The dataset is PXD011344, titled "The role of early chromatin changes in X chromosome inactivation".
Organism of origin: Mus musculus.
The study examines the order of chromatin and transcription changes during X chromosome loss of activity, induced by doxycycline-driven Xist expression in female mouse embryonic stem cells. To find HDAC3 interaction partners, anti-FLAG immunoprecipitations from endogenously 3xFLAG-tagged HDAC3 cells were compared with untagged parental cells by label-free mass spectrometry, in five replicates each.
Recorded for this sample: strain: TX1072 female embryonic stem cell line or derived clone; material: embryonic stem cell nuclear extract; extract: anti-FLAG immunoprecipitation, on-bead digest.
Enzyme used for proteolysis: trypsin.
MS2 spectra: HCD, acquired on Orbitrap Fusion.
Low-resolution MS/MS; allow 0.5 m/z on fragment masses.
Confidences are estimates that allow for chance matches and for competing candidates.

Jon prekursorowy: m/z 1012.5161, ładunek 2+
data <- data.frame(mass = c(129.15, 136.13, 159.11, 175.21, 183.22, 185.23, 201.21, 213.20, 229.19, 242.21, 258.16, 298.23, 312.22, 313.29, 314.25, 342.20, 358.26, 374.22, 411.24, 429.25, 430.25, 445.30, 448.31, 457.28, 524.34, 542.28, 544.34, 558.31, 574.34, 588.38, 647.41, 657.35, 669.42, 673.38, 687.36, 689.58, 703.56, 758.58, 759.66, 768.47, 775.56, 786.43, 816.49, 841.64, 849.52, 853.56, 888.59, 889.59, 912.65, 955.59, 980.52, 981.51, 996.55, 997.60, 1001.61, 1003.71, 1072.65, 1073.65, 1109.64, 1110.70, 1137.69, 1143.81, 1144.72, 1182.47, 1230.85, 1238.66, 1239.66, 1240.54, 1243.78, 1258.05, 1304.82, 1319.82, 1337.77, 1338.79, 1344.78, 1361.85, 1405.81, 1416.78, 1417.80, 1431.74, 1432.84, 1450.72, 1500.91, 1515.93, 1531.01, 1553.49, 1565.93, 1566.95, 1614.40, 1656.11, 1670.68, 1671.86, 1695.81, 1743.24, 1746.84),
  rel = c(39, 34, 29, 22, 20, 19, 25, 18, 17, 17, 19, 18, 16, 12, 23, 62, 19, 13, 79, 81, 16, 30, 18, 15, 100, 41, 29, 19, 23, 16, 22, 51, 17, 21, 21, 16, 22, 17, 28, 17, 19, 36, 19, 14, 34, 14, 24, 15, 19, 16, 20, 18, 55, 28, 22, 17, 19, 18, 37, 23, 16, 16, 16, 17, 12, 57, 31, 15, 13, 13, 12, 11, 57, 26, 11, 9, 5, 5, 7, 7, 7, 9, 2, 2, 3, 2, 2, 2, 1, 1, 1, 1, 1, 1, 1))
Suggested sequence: VTEEDIVELFCVCGALKR
Est. probability: 99%
Close rivals: none
Chemical formula: C88H146N22O28S2
Monoisotopic mass: 2023.0118 Da
Error: +2.9 ppm
Intensity explained: 33%
From protein: Polymerase delta-interacting protein 3 (Poldip3, Q8BG81)
Species: Mus musculus
Observed mass: 2023.018 Da
Residues whose order the peaks leave open: V1-T2, C11-V12, G14-K17
Identified fragments:
175.21 y1
183.22 b2-H2O
201.21 b2
312.22 b3-H2O
544.34 y5
574.34 b5
647.41 y6
669.42 b6-H2O or y12++
687.36 b6
768.47 b7-H2O
786.43 b7
849.52 y8
912.65 y16++
996.55 y9
997.60 y9 M+1
1003.71 parent-H2O++
1109.64 y10
1110.70 y10 M+1
1238.66 y11
1239.66 y11 M+1
1337.77 y12
1338.79 y12 M+1
1432.84 y13-H2O
1450.72 y13
1565.93 y14
1566.95 y14 M+1